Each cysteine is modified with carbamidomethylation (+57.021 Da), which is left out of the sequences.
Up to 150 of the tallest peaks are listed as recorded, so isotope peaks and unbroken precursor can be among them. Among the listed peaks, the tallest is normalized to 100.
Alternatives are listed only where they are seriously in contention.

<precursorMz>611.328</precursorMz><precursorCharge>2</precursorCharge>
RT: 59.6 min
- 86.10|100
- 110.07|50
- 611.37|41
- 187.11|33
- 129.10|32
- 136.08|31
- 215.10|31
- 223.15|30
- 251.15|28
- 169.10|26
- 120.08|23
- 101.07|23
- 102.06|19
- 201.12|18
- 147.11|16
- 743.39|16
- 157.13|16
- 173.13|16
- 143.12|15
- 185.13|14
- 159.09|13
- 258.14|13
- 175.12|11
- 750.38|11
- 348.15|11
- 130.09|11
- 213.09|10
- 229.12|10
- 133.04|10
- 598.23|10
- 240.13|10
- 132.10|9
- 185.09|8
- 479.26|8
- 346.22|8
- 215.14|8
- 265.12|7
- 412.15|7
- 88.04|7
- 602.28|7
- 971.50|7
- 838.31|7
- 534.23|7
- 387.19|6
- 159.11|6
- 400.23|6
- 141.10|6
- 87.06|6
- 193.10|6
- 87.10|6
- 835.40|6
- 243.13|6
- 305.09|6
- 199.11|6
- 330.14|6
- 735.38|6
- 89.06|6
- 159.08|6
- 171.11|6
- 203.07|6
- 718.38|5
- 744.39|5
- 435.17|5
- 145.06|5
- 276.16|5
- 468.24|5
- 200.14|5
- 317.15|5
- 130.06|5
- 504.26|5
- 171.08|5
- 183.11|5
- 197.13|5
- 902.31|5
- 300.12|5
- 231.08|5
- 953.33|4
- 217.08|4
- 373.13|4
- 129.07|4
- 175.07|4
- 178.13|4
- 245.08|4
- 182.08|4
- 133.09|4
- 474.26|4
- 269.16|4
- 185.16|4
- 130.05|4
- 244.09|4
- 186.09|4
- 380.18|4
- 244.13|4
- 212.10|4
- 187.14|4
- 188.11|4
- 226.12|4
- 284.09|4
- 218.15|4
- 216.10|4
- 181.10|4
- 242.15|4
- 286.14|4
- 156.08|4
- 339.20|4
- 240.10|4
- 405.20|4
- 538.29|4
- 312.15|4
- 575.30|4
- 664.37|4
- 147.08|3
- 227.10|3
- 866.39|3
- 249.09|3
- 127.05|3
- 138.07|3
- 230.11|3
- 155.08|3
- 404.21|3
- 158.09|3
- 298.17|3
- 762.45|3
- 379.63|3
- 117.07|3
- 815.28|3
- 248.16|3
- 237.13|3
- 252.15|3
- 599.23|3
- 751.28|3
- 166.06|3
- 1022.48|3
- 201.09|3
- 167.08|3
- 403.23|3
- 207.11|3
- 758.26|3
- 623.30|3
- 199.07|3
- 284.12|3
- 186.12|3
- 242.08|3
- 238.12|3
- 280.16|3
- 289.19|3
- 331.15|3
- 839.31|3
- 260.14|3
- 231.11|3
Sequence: HLLDPAAVEEK (high, 99%)
Mods: none; Formula: C54H88N14O18; Intensity explained: 34%; Bonds covered: 7 of 10; Protein: Isoleucine--tRNA ligase, cytoplasmic (iars1, A0A8N7UZX0); Location: 786-796; Taxon: Danio rerio
Ion assignments:
- 86.10: Imm-L/I
- 87.10: Imm-L/I+i
- 88.04: Imm-D
- 102.06: Imm-E
- 110.07: Imm-H
- 129.10: y1-H2O
- 130.09: y1-NH3
- 147.11: y1
- 223.15: a2
- 240.13: PAA internal
- 242.15: AAV internal
- 251.15: b2
- 252.15: b2+i
- 258.14: y2-H2O
- 276.16: y2
- 284.12: DPA internal
- 339.20: PAAV internal
- 346.22: b3-H2O
- 387.19: y3-H2O
- 400.23: b8-H2O^2
- 405.20: y3
- 468.24: PAAVE internal
- 479.26: b4
- 504.26: y4
- 575.30: y5
- 718.38: b7
- 743.39: y7
- 744.39: y7+i
- 971.50: y9

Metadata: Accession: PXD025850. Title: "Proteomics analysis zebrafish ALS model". Sample: Danio rerio. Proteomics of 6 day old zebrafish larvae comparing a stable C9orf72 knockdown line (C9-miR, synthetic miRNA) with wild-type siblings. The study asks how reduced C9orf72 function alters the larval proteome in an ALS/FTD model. Recorded for this sample: material: whole larvae; time: 6 days post fertilization. The digestion used trypsin. The instrument used was Q Exactive.